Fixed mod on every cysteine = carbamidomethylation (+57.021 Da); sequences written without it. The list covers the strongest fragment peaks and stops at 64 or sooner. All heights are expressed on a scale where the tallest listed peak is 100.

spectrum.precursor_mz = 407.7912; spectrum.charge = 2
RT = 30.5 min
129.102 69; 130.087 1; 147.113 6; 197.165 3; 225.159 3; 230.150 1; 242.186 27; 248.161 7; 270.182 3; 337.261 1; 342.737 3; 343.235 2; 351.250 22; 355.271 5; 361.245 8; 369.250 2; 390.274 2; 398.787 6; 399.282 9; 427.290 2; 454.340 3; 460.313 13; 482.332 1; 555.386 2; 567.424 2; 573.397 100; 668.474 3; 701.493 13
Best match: LKLVLTK, 99%
Monoisotopic mass: 813.5688 Da | Precursor mass error: -1.1 ppm | Explained intensity: 96% | Neutral mass: 813.568 Da | Stretches of unproven order: none
Peak annotations:
147.113  y1
248.161  y2
361.245  y3
460.313  y4
573.397  y5
701.493  y6
351.250  y6^2+
242.186  b2
355.271  b3
454.340  b4
567.424  b5
668.474  b6
129.102  y1-H2O
130.087  y1-NH3
230.150  y2-H2O
343.235  y3-H2O
555.386  y5-H2O
342.737  y6-NH3^2+
225.159  b2-NH3
337.261  b3-H2O
398.787  precursor-H2O^2+
399.282  precursor-NH3^2+
427.290  int. LVLT

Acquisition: Conditions of this sample: run type: standard. These are HCD spectra. Sample: chemically synthesised peptides.